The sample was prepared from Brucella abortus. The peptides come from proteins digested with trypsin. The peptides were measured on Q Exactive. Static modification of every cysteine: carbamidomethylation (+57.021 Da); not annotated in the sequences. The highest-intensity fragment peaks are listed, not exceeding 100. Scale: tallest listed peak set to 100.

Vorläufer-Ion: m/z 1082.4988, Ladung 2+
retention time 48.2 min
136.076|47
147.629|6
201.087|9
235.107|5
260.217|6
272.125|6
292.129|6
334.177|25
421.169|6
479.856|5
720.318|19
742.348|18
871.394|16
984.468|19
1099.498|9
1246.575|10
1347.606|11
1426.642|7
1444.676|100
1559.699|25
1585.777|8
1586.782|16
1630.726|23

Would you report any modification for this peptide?
Negative.

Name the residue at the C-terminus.
Residue: lysine (K).

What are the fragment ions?
742.348 -> y7, 871.394 -> y8, 984.468 -> y9, 1099.498 -> y10, 1246.575 -> y11, 1347.606 -> y12, 1444.676 -> y13, 1559.699 -> y14, 1630.726 -> y15, 334.177 -> b3, 720.318 -> b7, 1426.642 -> y13-H2O, 201.087 -> int(AE), 235.107 -> int(YA), 272.125 -> int(AEA), 292.129 -> int(GYA), 421.169 -> int(GYAE), 136.076 -> imm Y

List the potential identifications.
1. LGYAEADPTFDIEGNDTAHK	99%

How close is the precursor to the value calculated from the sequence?
Expected m/z 1082.4951; deviation +3.4 ppm.

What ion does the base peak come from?
m/z 1444.676 is labelled y13, which refers to the last 13 residues (PTFDIEGNDTAHK), charge 1+.